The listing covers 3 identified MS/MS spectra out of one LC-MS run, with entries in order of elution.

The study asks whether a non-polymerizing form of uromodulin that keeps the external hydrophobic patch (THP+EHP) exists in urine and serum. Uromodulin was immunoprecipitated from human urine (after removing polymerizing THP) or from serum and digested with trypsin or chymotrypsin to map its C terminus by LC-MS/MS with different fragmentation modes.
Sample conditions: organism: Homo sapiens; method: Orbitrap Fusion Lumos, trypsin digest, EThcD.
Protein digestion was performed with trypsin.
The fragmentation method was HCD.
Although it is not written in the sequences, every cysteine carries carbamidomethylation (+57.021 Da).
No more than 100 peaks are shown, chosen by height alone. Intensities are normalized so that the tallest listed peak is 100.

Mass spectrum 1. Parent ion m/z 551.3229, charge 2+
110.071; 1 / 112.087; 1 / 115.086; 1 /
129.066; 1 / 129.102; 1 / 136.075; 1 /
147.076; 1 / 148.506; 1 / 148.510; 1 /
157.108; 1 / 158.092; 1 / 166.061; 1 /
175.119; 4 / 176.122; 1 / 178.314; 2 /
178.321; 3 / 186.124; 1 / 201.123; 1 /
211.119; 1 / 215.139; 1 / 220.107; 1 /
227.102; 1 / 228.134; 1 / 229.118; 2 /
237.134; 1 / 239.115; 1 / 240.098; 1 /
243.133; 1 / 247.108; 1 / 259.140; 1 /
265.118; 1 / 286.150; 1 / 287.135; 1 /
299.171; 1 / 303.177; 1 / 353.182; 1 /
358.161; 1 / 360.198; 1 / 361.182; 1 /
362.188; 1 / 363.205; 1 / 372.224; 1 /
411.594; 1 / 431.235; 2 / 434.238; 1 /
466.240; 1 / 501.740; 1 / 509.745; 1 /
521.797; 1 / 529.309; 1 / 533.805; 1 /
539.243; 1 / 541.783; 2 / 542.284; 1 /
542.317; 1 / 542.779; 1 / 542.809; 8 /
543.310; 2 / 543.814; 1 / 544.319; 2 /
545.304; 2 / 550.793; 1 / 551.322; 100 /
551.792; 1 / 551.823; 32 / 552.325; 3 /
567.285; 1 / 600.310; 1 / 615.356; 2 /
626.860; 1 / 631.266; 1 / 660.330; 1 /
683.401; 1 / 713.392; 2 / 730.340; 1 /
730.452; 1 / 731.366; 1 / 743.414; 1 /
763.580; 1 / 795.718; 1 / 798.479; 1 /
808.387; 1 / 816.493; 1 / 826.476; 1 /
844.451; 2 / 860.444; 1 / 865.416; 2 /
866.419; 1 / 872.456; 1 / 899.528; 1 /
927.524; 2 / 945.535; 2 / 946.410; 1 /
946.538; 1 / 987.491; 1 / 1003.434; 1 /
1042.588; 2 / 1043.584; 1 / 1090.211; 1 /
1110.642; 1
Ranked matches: {"RELNSLLTR": "99%"}
PTMs: none | Theoretical neutral mass: 1100.6302 Da | Cleavages seen: 6 of 8
Identified fragments: 551.322 [parent^2]; 551.823 [parent^2 13C]; 542.809 [parent-17^2]; 175.119 [y1]; 552.325 [parent^2 13C2]; 945.535 [y8]; 543.310 [parent-17^2 13C]; 927.524 [b8]; 713.392 [b6]; 542.317 [parent-18^2]; 826.476 [b7]; 259.140 [y2-17]; 600.310 [b5]; 816.493 [y7]; 157.108 [y1-18]; 798.479 [y7-18]; 946.538 [y8 13C]; 286.150 [b2]; 899.528 [a8]; 158.092 [y1-17]; 372.224 [y3-17]; 176.122 [y1 13C]; 543.814 [parent-17^2 13C2]; 112.087 [R-17 immonium]

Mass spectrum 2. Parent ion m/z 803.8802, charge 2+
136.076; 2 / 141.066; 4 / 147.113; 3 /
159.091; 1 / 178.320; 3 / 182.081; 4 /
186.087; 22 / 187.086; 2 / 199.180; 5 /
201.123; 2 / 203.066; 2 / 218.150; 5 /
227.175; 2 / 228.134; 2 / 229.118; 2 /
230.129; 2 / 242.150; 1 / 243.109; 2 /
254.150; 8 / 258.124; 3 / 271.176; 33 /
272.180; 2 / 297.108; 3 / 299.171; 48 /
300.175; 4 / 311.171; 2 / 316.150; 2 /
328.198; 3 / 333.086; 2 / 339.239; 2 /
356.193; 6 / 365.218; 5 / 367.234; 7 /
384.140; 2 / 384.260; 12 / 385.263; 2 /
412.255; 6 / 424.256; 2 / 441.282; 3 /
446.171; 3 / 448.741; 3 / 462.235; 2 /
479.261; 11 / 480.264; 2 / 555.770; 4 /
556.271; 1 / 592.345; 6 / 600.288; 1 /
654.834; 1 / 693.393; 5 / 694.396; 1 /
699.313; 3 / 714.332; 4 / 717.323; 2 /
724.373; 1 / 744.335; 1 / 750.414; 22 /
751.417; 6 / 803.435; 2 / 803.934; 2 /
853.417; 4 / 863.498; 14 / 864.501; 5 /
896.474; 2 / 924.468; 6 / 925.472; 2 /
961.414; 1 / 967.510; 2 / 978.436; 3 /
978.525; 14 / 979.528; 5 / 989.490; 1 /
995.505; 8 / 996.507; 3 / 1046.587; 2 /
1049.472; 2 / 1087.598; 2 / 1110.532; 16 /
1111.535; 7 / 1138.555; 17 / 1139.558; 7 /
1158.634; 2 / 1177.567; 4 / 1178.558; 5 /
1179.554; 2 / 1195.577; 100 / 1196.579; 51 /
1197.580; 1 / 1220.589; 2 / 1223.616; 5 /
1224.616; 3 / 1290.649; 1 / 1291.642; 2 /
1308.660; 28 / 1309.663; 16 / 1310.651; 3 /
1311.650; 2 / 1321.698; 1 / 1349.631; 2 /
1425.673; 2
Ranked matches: {"AWEGRNPLADLSDY": "90%"}
PTMs: none | Theoretical neutral mass: 1605.7423 Da | Cleavages seen: 10 of 13
Identified fragments: 1110.532 [b10]; 995.505 [b9]; 1111.535 [b10 13C]; 924.468 [b8]; 1223.616 [b11]; 182.081 [y1]; 714.332 [b6]; 555.770 [b10^2]; 297.108 [y2]; 258.124 [b2]; 996.507 [b9 13C]; 1224.616 [b11 13C]; 967.510 [a9]; 136.076 [Y immonium]; 896.474 [a8]; 1425.673 [b13]; 925.472 [b8 13C]; 1349.631 [y12]; 1220.589 [y11]; 230.129 [a2]; 384.140 [y3]; 556.271 [b10^2 13C]; 159.091 [W immonium]; 600.288 [b5]
Likely interfering peptide: GGALIGCDLGTLNFAK, charge 2, m/z 803.92; its peaks: 147.113 [y1]; 186.087 [b3]; 218.150 [y2]; 299.171 [b4]; 365.218 [y3]; 412.255 [b5]; 479.261 [y4]; 592.345 [y5]; 693.393 [y6]; 744.335 [b8]; 750.414 [y7]; 863.498 [y8]; 978.525 [y9]; 1138.555 [y10]; 1195.577 [y11]; 1308.660 [y12]

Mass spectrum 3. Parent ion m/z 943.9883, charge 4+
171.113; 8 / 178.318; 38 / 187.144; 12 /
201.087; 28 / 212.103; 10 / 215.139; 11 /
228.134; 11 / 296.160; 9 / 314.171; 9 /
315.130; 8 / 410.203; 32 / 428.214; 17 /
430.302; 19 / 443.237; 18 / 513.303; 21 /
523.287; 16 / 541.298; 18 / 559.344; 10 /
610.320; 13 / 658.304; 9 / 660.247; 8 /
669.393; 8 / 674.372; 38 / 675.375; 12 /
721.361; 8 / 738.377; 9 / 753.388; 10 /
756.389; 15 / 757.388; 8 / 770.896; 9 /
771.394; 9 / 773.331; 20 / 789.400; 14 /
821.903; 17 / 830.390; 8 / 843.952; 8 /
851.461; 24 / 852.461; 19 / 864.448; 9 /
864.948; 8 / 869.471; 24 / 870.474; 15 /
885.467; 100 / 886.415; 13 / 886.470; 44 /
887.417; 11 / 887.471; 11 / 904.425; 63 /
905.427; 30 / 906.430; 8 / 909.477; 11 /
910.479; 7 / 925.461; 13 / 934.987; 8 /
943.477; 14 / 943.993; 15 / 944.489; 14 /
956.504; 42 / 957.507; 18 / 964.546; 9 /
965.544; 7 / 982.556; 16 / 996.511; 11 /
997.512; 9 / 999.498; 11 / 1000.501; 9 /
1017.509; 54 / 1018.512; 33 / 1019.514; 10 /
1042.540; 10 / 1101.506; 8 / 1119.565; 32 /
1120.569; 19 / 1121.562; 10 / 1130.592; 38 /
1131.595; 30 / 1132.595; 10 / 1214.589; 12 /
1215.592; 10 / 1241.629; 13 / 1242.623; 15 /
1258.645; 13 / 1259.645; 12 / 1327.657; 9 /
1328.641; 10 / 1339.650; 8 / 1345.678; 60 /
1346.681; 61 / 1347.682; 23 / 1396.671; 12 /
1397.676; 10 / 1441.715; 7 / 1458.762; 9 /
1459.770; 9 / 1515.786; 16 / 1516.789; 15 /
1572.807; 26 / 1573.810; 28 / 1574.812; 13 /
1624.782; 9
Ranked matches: {"TLAENEATIVAELNAVQGKPVDIGGYYAPNPELTSK": "90%"}
PTMs: none | Theoretical neutral mass: 3771.9207 Da | Cleavages seen: 12 of 35
Identified fragments: 885.467 [y8]; 886.470 [y8 13C]; 956.504 [y9]; 674.372 [y6]; 1119.565 [y10]; 1120.569 [y10 13C]; 443.237 [y8^2]; 957.507 [y9 13C]; 943.993 [parent^4]; 1242.623 [b12]; 925.461 [b9-18]; 675.375 [y6 13C]; 187.144 [a2]; 1396.671 [y13]; 215.139 [b2]; 887.471 [y8 13C2]; 228.134 [internal IGG]; 1397.676 [y13 13C]; 1042.540 [b10]; 658.304 [b6]; 1624.782 [y15]; 771.394 [y7-17]; 1339.650 [y12]; 315.130 [internal AEN]; 830.390 [b8]
Likely interfering peptide: EALGGLSQLIDDDEKGLI, charge 2, m/z 943.49; its peaks: 201.087 [b2]; 314.171 [b3]; 428.214 [b5]; 430.302 [y4]; 541.298 [b6]; 559.344 [y5]; 756.389 [b8]; 789.400 [y7]; 869.471 [b9]; 904.425 [y8]; 982.556 [b10]; 1017.509 [y9]; 1130.592 [y10]; 1258.645 [y11]; 1345.678 [y12]; 1458.762 [y13]; 1515.786 [y14]; 1572.807 [y15]